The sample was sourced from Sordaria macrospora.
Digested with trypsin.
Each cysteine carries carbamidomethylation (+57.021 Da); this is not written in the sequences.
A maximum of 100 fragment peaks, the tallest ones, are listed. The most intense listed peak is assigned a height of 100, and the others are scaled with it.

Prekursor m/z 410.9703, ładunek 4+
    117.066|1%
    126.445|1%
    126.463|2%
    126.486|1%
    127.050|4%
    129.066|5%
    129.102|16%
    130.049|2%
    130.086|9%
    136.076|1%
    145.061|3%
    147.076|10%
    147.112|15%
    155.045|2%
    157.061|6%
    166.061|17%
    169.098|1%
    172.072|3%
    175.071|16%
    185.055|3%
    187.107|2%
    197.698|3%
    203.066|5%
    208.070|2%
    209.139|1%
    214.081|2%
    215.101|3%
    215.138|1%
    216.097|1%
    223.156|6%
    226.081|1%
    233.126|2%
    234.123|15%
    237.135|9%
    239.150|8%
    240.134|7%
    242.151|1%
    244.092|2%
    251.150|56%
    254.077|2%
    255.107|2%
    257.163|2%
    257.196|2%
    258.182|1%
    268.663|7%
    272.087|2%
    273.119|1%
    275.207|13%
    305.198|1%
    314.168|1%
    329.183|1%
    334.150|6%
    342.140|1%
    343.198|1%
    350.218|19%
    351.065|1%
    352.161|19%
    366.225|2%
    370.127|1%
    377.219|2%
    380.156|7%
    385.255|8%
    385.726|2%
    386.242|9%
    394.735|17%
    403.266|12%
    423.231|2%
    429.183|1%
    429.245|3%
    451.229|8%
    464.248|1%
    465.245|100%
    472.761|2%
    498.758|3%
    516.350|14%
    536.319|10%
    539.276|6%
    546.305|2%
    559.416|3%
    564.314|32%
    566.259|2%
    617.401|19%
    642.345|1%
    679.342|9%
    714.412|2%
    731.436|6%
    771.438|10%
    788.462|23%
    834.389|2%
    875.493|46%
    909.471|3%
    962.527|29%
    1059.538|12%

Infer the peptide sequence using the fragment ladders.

Precursor m/z 410.9703 at 4+ works out to 1639.852 Da neutral mass.

In the y series, reading runs from the C-terminus and begins at water plus a proton (19.018):
y1 147.112: +128.094 = K
y2 275.207: +128.095 = K
y3 403.266: +128.059 = Q
y4 516.350: +113.084 = L/I
y5 617.401: +101.051 = T
y6 731.436: +114.035 = N
y7 788.462: +57.026 = G
y8 875.493: +87.031 = S
y9 962.527: +87.034 = S
The gap from the last y ion to the whole peptide (MH+) is 678.33, which corresponds to a gap that this step does not resolve

Reading from the N-terminal end, the b series starts at a proton (1.007):
b2 251.150: +250.143 = possibly H + L/I
b3 350.218: +99.068 = V
b4 465.245: +115.027 = D
b5 564.314: +99.069 = V
b6 679.342: +115.028 = D

Result: [250.143]VDVDSSGNTLQKK, incomplete where a mass is shown. Each L may be isoleucine.

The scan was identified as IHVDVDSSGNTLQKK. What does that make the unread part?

IH weighs 250.143, for the gap of 250.143.
The peptide's calculated mass is 1639.853 Da.

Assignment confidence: almost certain, 99%
Interpreted peaks: 465.25 is b4, 251.15 is b2, 875.49 is y8, 564.31 is b5, 962.53 is y9, 788.46 is y7, 352.16 is int(HVD), 350.22 is b3, 617.40 is y5, 394.74 is y7²⁺, 129.10 is y1-H2O, 175.07 is int(SS), 147.11 is y1, 516.35 is y4, 275.21 is y2, 1059.54 is y10-H2O, 403.27 is y3, 147.08 is int(SS-CO), 536.32 is a5, 771.44 is y7-NH3, 386.24 is y3-NH3, 130.09 is y1-NH3, 237.14 is int(HV), 679.34 is b6, 385.26 is y3-H2O, 451.23 is int(HVDV), 157.06 is int(SS-H2O), 731.44 is y6, 539.28 is y10²⁺, 223.16 is a2, 203.07 is int(DS), 127.05 is int(SG-H2O), 429.25 is y8-H2O²⁺, 185.06 is int(DS-H2O), 172.07 is int(GN), 145.06 is int(SG), 215.10 is int(VD), 257.16 is int(QK), 714.41 is y6-NH3, 257.20 is y2-H2O, 472.76 is y9-H2O²⁺, 366.23 is y6²⁺, 233.13 is b4²⁺, 546.31 is b5-H2O, 187.11 is int(VD-CO), 385.73 is y7-H2O²⁺, 255.11 is int(GNT-H2O), 242.15 is int(LQ), 464.25 is y13³⁺, 215.14 is int(TL), 273.12 is int(GNT), 343.20 is int(TLQ), 209.14 is int(HV-CO), 117.07 is int(SG-CO), 216.10 is int(NT), 314.17 is int(VDV), 329.18 is int(NTL), 258.18 is y2-NH3